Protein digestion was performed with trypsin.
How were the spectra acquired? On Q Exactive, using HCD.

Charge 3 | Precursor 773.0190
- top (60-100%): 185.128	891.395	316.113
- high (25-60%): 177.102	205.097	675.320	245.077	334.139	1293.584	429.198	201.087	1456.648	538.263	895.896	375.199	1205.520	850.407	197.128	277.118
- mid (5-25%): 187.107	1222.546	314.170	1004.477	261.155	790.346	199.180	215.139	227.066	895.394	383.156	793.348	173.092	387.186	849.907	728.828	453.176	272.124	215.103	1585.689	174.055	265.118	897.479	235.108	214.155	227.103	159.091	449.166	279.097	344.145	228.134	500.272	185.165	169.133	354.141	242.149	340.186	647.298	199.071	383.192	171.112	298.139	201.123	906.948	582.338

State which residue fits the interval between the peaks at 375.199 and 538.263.
The gap is 163.064, which matches tyrosine (Y), residue mass 163.063.

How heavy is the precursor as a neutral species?
2316.035 Da. Working: subtract the proton mass 1.00728 from the m/z, then multiply by 3.

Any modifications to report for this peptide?
Yes, the peptide bears dioxidation on W11.

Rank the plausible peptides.
LAEDVGFEYAW[+31.9898]ITDHYNNK
Posterior probability: 90%

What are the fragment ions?
immonium W: 159.09
internal AE-CO: 173.09
internal GF-CO: 177.10
b2: 185.13
internal DV-CO: 187.11
internal IT-H2O: 197.13
internal AE: 201.09
internal GF: 205.10
internal DV: 215.10
internal IT: 215.14
internal ED-H2O: 227.07
internal YA: 235.11
internal ED: 245.08
y2: 261.16
internal DVG: 272.12
internal FE: 277.12
b3: 314.17
internal AED: 316.11
internal GFE: 334.14
internal EDV: 344.15
internal TDH: 354.14
y3: 375.20
b4: 429.20
internal YAW[+31.9898]: 453.18
y4: 538.26
y10²⁺: 647.30
y5: 675.32
y11²⁺: 728.83
y6: 790.35
y12²⁺: 793.35
y7: 891.40
y14²⁺: 895.39
y14²⁺ isotope: 895.90
y8: 1004.48
y9-NH3: 1205.52
y9: 1222.55
y10: 1293.58
y11: 1456.65
y12: 1585.69